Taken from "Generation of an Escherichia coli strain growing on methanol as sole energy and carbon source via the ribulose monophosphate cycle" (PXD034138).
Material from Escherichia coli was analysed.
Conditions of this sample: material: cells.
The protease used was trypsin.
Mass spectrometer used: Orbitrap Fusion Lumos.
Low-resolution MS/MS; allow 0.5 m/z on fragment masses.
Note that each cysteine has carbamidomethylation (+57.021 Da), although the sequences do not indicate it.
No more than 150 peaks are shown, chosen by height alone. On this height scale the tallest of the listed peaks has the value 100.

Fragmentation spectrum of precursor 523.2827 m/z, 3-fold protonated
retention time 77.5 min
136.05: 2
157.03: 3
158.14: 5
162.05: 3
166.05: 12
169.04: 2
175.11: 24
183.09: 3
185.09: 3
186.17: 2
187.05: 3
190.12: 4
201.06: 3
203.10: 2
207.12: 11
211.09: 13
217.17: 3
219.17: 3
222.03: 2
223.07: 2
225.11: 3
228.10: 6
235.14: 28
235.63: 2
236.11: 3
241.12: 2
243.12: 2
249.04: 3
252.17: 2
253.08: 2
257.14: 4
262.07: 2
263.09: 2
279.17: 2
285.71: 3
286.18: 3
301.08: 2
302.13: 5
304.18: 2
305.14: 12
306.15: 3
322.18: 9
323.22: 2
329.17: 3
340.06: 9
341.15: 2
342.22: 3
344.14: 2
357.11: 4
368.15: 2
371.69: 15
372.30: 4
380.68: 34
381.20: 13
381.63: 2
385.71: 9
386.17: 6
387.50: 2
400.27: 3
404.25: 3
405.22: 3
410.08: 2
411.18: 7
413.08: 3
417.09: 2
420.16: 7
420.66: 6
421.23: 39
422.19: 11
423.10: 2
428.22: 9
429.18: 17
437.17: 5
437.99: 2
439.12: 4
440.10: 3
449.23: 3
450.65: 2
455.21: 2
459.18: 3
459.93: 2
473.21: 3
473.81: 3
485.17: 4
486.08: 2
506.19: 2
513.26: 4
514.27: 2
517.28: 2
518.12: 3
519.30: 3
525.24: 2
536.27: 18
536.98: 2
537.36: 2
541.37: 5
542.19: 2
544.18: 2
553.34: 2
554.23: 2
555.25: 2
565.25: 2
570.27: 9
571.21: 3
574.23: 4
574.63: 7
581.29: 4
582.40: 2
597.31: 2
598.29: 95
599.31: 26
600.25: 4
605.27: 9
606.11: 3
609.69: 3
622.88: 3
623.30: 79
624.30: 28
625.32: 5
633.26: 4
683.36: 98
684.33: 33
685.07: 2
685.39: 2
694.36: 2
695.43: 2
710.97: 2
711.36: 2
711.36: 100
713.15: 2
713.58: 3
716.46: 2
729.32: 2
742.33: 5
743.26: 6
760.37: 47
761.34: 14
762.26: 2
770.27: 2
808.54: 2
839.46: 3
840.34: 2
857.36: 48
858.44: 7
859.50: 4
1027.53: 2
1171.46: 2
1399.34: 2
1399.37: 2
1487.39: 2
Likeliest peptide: AREALGLPHSDVFR [0.98]
Elemental formula: C69H110N22O20
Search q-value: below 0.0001
Taxon: Escherichia coli
Neutral mass: 1566.826 Da
Residues whose order the peaks leave open: A1-R2
Ion assignments: y1 at 175.11, b2-NH3 or y3 2+ at 211.09, b2 at 228.10, y2-H2O at 304.18, y2-NH3 at 305.14, y2 at 322.18, a3 at 329.17, b3-NH3 at 340.06, b3 at 357.11, y6 2+ at 380.68, b4-NH3 at 411.18, y3 at 421.23, y3 M+1 at 422.19, b4 at 428.22, y7 2+ at 429.18, b9 2+ at 473.21, y4 at 536.27, b5 at 541.37, b6-NH3 at 581.29, b6 at 598.29, b6 M+1 at 599.31, y5-H2O at 605.27, y5-H2O M+1 at 606.11, y5 at 623.30, y5 M+1 at 624.30, b7 at 711.36, y6-H2O at 742.33, y6 at 760.37, y6 M+1 at 761.34, y7-H2O at 839.46, y7-H2O M+1 at 840.34, y7 at 857.36, y7 M+1 at 858.44, y9 at 1027.53